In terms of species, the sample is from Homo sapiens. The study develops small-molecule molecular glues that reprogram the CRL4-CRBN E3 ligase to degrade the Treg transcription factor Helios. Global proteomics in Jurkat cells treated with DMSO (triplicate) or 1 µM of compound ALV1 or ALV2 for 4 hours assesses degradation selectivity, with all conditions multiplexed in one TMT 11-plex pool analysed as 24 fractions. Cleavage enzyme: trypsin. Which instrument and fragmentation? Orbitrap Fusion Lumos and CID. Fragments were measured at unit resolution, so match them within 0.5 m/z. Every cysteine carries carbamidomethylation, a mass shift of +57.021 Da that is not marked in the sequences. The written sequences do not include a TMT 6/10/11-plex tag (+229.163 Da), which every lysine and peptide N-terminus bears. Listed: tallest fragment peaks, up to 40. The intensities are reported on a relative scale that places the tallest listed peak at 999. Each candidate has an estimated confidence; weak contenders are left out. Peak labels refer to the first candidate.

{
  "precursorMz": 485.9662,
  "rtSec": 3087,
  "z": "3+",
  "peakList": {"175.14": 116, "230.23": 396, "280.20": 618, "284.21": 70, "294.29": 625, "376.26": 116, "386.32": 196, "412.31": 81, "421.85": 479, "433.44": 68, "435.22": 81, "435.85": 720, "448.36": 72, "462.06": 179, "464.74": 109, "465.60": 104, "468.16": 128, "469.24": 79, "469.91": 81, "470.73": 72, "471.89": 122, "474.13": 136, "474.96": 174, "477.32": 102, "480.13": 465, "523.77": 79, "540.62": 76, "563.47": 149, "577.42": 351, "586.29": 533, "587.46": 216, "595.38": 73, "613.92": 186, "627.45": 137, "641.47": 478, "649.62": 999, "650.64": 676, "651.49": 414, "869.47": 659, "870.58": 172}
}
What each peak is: 175.14 [y1]; 586.29 [y4]; 869.47 [y7]; 435.22 [y7 2+]; 386.32 [b3 2+]; 577.42 [b6 2+]; 641.47 [b7 2+]; 480.13 [parent-H2O 3+]
Candidate sequences:
#1 KPSVPWQR	confident, 99%
Modifications: only the fixed ones | Elemental formula: C62[13C]8H112N16[15N]2O15 | Theoretical neutral mass: 1454.8764 Da | Share of listed intensity explained: 27% | Backbone bonds with an ion: 5 of 7 | Protein's organism: Homo sapiens | Neutral mass: 1454.877 Da | Order not shown by the fragments: P2-S3, P5-W6